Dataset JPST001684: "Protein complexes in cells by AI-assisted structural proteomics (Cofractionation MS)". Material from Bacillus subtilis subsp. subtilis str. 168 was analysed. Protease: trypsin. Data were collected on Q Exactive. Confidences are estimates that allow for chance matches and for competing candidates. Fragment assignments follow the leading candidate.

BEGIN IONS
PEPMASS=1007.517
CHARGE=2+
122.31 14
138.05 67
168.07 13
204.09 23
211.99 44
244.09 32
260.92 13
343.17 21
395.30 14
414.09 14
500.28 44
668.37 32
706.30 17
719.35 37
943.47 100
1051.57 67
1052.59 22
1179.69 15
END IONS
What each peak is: b(2) 244.09; b(3) 343.17; y(4) 500.28; y(6) 668.37; b(6) 706.30; y(17)^2+ 943.47; y(10) 1051.57; y(11) 1179.69
ID: QDVEAYEKPASKPAPQQK, probability 90%
Matched intensity: 56%; Protein: Dihydrolipoyllysine-residue succinyltransferase component of 2-oxoglutarate dehydrogenase complex (odhB, P16263); Protein positions: 154-171; Species: Bacillus subtilis; Precursor neutral mass: 2013.019 Da; Order not fixed by the main ion series: E4-Y6, P9-K12, P13-A14, P15-K18